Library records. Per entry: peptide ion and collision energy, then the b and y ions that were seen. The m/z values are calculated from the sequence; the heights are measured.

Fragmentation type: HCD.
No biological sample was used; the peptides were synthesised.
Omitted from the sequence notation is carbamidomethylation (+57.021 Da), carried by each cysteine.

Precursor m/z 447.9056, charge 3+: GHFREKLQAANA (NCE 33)
195.088	100	b2
204.098	28	y2
249.632	2	b4++
314.154	2	b5++
342.156	11	b3
378.201	10	b6++
434.743	18	b7++
498.257	10	b4
498.772	42	b8++
500.780	7	y9++
534.291	76	b9++
569.809	45	b10++
626.831	16	b11++
755.395	11	b6
868.479	9	b7
996.537	5	b8

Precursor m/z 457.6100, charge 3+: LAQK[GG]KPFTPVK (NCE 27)
147.113	17	y1
185.128	28	b2
246.181	2	y2
313.187	4	b3
342.214	3	b5++
343.234	20	y3
344.705	15	y6++
408.753	3	y7++
444.282	7	y4
529.821	24	y8++
555.325	6	b4
563.324	3	b9++
591.350	4	y5
593.851	32	y9++
612.859	3	b10++
629.369	100	y10++
683.420	1	b5
688.403	28	y6
816.498	5	y7
1028.589	1	b8
1058.636	2	y8

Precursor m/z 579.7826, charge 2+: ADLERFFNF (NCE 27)
166.086	64	y1
187.071	31	b2
280.129	44	y2
300.155	10	b3
366.687	2	b6++
427.198	4	y3
429.198	4	b4
440.222	3	b7++
486.751	8	y7++
497.243	9	b8++
574.266	2	y4
585.299	22	b5
730.367	27	y5
732.367	33	b6
859.410	51	y6
879.436	100	b7
972.494	53	y7
993.479	97	b8
1087.521	14	y8

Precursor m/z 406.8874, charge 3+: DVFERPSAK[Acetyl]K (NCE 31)
147.113	17	y1
215.103	9	b2
286.674	2	y5++
317.218	9	y2
364.724	8	y6++
388.255	2	y3
429.246	22	y7++
475.287	2	y4
502.780	100	y8++
572.340	19	y5
728.441	3	y6
857.484	3	y7

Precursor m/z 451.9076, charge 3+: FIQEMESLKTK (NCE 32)
147.113	35	y1
245.173	2	y4++
248.160	83	y2
261.160	33	b2
288.689	10	y5++
353.211	5	y6++
376.255	60	y3
389.218	17	b3
418.731	25	y7++
483.252	7	y8++
489.340	32	y4
518.261	15	b4
547.282	13	y9++
576.372	100	y5
603.824	7	y10++
649.301	2	b5
705.414	68	y6
836.455	53	y7
965.497	33	y8
1093.556	3	y9

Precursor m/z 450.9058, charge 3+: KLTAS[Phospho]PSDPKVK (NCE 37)
147.113	28	y1
236.168	53	y4++
242.186	7	b2
246.181	34	y2
343.234	14	b3
374.276	19	y3
385.724	6	y7++
414.271	4	b4
471.329	100	y4
586.356	8	y5
673.388	18	y6
770.441	6	y7

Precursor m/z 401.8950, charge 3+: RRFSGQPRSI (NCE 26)
329.188	50	y6++
366.699	50	b6++
472.288	100	y4

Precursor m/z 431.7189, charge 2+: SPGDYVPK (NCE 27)
147.113	4	y1
185.092	12	b2
242.114	2	b3
244.166	45	y2
343.234	2	y3
357.140	3	b4
388.203	100	y7++
506.297	5	y4
520.204	3	b5
619.272	4	b6
621.324	4	y5
678.346	34	y6
775.398	5	y7

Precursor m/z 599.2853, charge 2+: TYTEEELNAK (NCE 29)
147.113	4	y1
218.150	4	y2
265.118	34	b2
332.193	11	y3
366.166	6	b3
445.277	9	y4
467.230	3	y8++
574.320	11	y5
703.362	27	y6
832.405	26	y7
933.452	100	y8
1096.516	3	y9

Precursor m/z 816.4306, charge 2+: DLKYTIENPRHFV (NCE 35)
229.118	31	b2
265.155	5	y2
357.213	12	b3
402.214	13	y3
520.277	37	b4
556.796	4	y9++
558.315	5	y4
621.324	10	b5
638.328	20	y10++
655.367	62	y5
702.375	16	y11++
757.891	5	b12++
769.410	45	y6
898.453	50	y7
1011.537	49	y8
1112.585	100	y9
1275.648	83	y10

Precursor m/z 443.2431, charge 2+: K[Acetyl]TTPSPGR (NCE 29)
175.119	3	y1
232.140	1	y2
257.143	6	y5++
272.160	31	b2
307.666	5	y6++
329.193	17	y3
373.208	19	b3
416.225	8	y4
513.278	100	y5
614.326	76	y6
715.373	32	y7

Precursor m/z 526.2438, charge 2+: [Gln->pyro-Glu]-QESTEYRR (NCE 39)
175.119	100	y1
241.082	43	b2
312.167	10	y4++
328.114	18	b3
331.220	4	y2
362.690	13	y5++
406.206	51	y6++
429.162	7	b4
470.728	2	y7++
494.283	7	y3
558.204	3	b5
623.326	3	y4
724.374	1	y5
877.369	9	b7

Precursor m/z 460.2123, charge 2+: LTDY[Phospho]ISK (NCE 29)
147.113	19	y1
215.139	16	b2
234.145	16	y2
347.229	9	y3
403.670	7	y6++
573.196	9	b4
590.259	16	y4
705.286	81	y5
806.333	100	y6